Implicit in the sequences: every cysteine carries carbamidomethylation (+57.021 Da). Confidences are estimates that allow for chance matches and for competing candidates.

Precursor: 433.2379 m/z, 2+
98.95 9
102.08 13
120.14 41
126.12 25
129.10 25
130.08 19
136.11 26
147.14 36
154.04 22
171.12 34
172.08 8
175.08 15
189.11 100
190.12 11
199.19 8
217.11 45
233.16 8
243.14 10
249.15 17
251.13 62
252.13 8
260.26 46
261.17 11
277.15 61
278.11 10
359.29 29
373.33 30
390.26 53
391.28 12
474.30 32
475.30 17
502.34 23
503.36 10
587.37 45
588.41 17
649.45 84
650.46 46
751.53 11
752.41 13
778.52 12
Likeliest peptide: SEFELLK - 0.99
Calculated mass: 864.4593 Da
Explained intensity: 46%
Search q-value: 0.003
Source protein: histidine kinase (Nmar_1299, A9A1L6)
Neutral mass: 864.461 Da
Explained peaks: 147.14 y1, 260.26 y2, 373.33 y3, 502.34 y4, 649.45 y5, 778.52 y6, 217.11 b2, 129.10 y1-H2O, 199.19 b2-H2O, 189.11 a2, 120.14 immonium F, 503.36 y4 iso1, 650.46 y5 iso1

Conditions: The biological source of the sample is Nitrosopumilus maritimus SCM1. Sample details: strain: SCM1; material: whole cells; medium: trace metal clean medium with 1 mM ammonia. The sample was digested using trypsin. Acquired on Orbitrap Fusion. Fragment masses are of low resolution, good to about 0.5 m/z.